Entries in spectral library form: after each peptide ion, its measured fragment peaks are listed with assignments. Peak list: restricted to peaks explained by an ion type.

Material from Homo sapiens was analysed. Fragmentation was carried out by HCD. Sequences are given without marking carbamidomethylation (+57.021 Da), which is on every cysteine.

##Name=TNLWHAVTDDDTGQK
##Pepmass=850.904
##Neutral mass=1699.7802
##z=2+
          MZ       I(rel)   annotation
--------------------------------------
     110.073           20        Imm-H
     129.104           21       y1-H2O
     130.088            9       y1-NH3
     147.114           15           y1
     159.093           10        Imm-W
     209.104           10      int. HA
     216.100           88           b2
     258.146           11       y2-NH3
     324.148           15      int. WH
     329.185           72           b3
     332.196           18           y3
     395.185           11     int. WHA
     433.244           72           y4
     487.268           16           a4
     515.266           21           b4
     548.272           22           y5
     593.775           58       y11 2+
     624.332           22           a5
     652.324           37           b5
     663.296           23           y6
     686.815           24       y12 2+
     723.363           48           b6
     743.356           15       y13 2+
     778.330           13           y7
     822.436           27           b7
     841.895           14 parent-H2O 2+
     842.390           16 parent-NH3 2+
     879.375           55           y8
     978.446           51           y9
    1049.482           83          y10
    1186.543          100          y11
    1268.573           19          b11
    1372.619           13          y12
$$$$
Posterior probability: 0.99

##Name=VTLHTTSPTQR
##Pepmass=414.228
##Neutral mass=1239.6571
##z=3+
          MZ       I(rel)   annotation
--------------------------------------
     110.072           13        Imm-H
     173.129           40           a2
     175.120           10           y1
     201.124           30           b2
     251.144          100        y4 2+
     294.660            5        y5 2+
     303.179           13           y2
     352.199           21     int. TLH
     404.228           24           y3
     408.226           33 parent-H2O 3+
     453.250            5    int. TLHT
     455.235           14    y8-H2O 2+
     464.239           42        y8 2+
     483.269            6       y4-H2O
     501.281           81           y4
     511.777           22    y9-H2O 2+
     520.782           30        y9 2+
     562.300           30   y10-H2O 2+
     571.304           67       y10 2+
     588.316           12           y5
     689.361           14           y6
     722.387            6       b7-H2O
     740.395           10           b7
     790.411           19           y7
$$$$
Posterior probability: 0.99

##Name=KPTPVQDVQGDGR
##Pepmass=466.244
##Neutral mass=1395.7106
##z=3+
          MZ       I(rel)   annotation
--------------------------------------
     158.092            5       y1-NH3
     175.118            5           y1
     226.155           25           b2
     228.134            4      int. VQ
     232.140           73           y2
     244.093           11      int. QD
     257.622           18    y5-H2O 2+
     258.116            4    y5-NH3 2+
     326.194            5        b6 2+
     327.202           14           b3
     347.167            7           y3
     375.196            4    b7-NH3 2+
     383.708           14        b7 2+
     404.188           70           y4
     424.256            9           b4
     440.213           13    int. PVQD
     495.328            4           a5
     505.313            5       b5-H2O
     514.236           20       y5-H2O
     515.221           47       y5-NH3
     523.324           41           b5
     532.247          100           y5
     631.316           14           y6
     651.383           15           b6
     729.314            5       y7-NH3
     746.341           27           y7
     748.393            4       b7-H2O
     749.382           11       b7-NH3
     766.408          100           b7
     865.478           18           b8
$$$$
Posterior probability: 0.99

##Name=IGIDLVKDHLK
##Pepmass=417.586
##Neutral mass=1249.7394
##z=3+
          MZ       I(rel)   annotation
--------------------------------------
     110.071           29        Imm-H
     129.102           58       y1-H2O
     130.086           26       y1-NH3
     143.118           59           a2
     147.112           43           y1
     171.112           34           b2
     201.123           46   int. ID-CO
     229.117           19      int. ID
     251.149           11      int. HL
     260.196           23           y2
     286.140           44     int. GID
     397.253           25           y3
     399.222           22           b4
     411.581           17 parent-H2O 3+
     484.282           22        y8 2+
     512.278           19           y4
     560.328           23   y10-H2O 2+
     569.335           90       y10 2+
     569.835          100  y10 2+ iso1
     640.376           36           y5
     739.445           29           y6
     852.526           15           y7
     967.559           33           y8
     991.557           12           b9
$$$$
Posterior probability: 0.99

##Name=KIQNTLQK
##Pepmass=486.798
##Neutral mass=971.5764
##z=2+
          MZ       I(rel)   annotation
--------------------------------------
     129.103          100       y1-H2O
     130.087           12       y1-NH3
     147.114           42           y1
     242.187            4           b2
     258.146           12       y2-NH3
     275.173           16           y2
     370.247            5           b3
     478.285           63 parent-NH3 2+
     603.351           14           y5
     698.427           18           b6
     714.387           15       y6-NH3
     731.408           49           y6
     826.484           21           b7
     844.495           46           y7
$$$$
Posterior probability: 0.99